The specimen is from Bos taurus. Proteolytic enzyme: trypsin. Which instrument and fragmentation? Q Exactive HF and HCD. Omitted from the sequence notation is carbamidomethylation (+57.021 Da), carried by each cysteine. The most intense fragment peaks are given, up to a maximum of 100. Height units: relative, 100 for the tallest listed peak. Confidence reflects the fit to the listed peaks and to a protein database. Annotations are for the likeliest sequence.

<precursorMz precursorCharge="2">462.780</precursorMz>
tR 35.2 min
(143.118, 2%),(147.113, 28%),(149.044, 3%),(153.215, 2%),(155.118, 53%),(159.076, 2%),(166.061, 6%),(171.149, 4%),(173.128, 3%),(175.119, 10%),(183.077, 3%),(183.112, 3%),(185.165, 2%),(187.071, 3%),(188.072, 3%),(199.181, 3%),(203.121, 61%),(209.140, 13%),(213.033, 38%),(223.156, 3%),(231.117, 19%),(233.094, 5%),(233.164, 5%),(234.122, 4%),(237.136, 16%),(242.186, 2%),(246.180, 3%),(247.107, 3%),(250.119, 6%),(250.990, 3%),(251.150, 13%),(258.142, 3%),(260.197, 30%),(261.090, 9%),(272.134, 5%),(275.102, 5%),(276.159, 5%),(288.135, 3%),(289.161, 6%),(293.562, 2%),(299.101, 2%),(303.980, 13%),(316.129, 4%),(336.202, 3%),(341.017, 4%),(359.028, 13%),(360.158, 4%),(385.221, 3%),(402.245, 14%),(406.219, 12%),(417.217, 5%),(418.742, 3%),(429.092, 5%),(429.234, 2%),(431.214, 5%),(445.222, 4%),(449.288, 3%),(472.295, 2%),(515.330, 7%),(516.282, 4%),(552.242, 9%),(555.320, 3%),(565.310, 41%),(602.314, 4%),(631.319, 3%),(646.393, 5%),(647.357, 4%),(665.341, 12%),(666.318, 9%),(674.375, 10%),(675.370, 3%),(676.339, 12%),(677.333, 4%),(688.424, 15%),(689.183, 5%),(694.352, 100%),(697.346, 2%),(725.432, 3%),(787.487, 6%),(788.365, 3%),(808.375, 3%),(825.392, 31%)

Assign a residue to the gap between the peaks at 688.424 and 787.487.
The gap amounts to 99.063; the matching residue is valine (V) at residue mass 99.068.

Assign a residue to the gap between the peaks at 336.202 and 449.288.
The step is 113.086; leucine or isoleucine (L/I) has residue mass 113.084 and matches it.

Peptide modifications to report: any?
None.

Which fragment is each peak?
147.113  y1
209.140  a2
237.136  b2
242.186  y2-H2O
260.197  y2
336.202  b3
449.288  b4
647.357  b6-H2O
688.424  y6
787.487  y7

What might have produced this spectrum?
HVVLSEIK
Confidence: 0.99